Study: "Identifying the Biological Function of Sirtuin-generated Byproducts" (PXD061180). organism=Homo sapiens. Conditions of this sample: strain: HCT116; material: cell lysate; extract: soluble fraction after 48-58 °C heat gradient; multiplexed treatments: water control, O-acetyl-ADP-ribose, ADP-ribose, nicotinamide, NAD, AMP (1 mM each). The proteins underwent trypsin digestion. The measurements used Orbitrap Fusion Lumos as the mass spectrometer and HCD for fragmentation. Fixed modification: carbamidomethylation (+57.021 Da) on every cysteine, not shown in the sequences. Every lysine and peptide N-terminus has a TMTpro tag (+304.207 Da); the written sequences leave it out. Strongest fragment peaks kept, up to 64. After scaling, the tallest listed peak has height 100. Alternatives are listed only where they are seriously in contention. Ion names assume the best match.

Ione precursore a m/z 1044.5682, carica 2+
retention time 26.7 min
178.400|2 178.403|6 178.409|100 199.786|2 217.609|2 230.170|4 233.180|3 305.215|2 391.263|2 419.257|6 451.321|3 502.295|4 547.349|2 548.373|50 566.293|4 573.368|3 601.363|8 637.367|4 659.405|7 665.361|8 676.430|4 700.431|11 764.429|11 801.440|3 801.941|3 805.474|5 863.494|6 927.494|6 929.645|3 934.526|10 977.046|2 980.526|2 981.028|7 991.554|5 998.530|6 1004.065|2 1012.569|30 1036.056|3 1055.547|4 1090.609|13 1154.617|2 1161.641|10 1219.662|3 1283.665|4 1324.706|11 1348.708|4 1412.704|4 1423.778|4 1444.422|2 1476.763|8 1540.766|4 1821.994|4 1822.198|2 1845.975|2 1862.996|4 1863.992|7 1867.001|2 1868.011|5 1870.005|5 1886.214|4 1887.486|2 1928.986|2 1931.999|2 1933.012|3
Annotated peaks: 305.215: intact tag, 391.263: a1, 419.257: b1, 451.321: y1, 502.295: b2-CH4SO, 548.373: y2, 566.293: b2, 601.363: b3-CH4SO, 637.367: a3, 659.405: y3-NH3, 665.361: b3, 676.430: y3, 700.431: b4-CH4SO, 764.429: b4, 805.474: y4, 863.494: b5-CH4SO, 927.494: b5, 934.526: b6-CH4SO, 980.526: b6-H2O, 991.554: b7-CH4SO, 998.530: b6, 1012.569: parent-CH4SO++, 1036.056: parent-NH3++, 1055.547: b7, 1090.609: y7, 1154.617: b8, 1161.641: y8, 1219.662: b9-CH4SO, 1283.665: b9, 1324.706: y9, 1348.708: b10-CH4SO, 1412.704: b10, 1423.778: y10, 1476.763: b11-CH4SO, 1540.766: b11
Interpretation: NM[+15.9949]VVYAGVEEQPK 0.99
Mass error: +0.0 ppm | Matched intensity: 59% | Cleavages seen: 12 of 12 | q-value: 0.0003 | Neutral mass: 2087.122 Da